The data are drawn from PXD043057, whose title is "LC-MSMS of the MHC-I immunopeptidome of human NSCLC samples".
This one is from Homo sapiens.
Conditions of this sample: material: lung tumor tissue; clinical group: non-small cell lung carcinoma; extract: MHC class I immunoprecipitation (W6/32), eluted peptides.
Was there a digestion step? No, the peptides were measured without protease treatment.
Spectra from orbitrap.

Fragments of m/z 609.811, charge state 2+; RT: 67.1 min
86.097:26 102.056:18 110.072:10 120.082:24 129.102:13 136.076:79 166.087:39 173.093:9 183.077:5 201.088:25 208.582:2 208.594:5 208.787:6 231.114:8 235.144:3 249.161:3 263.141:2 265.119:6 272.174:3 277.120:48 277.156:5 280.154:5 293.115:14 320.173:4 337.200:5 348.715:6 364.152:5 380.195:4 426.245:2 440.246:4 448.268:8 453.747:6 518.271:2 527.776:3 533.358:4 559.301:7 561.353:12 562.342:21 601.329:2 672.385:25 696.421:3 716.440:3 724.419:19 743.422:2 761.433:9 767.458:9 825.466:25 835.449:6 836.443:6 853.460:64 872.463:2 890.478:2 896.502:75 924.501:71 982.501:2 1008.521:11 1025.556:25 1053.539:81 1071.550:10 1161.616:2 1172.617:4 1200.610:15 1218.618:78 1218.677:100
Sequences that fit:
1) RYKLYEAEF 0.99
Theoretical neutral mass: 1217.6081 Da; Cleavages seen: 7 of 8; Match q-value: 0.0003; Taxon: Homo sapiens; Order taken from the database: R1-Y2
Assigned peaks:
86.097	Imm-L/I
102.056	Imm-E
120.082	Imm-F
136.076	Imm-Y
166.087	y1
173.093	internal-EA-CO
183.077	internal-EA-H2O
201.088	internal-EA
249.161	internal-LY-CO
265.119	internal-YE-CO
272.174	b4-H2O++
277.120	y2-H2O
277.156	internal-LY
293.115	internal-YE
320.173	b2
364.152	internal-YEA
448.268	b3
453.747	b7-H2O++
518.271	b8-H2O++
533.358	a4
561.353	b4
696.421	a5
724.419	b5
825.466	a6
835.449	b6-H2O
853.460	b6
896.502	a7
924.501	b7
1053.539	b8
1218.618	precursor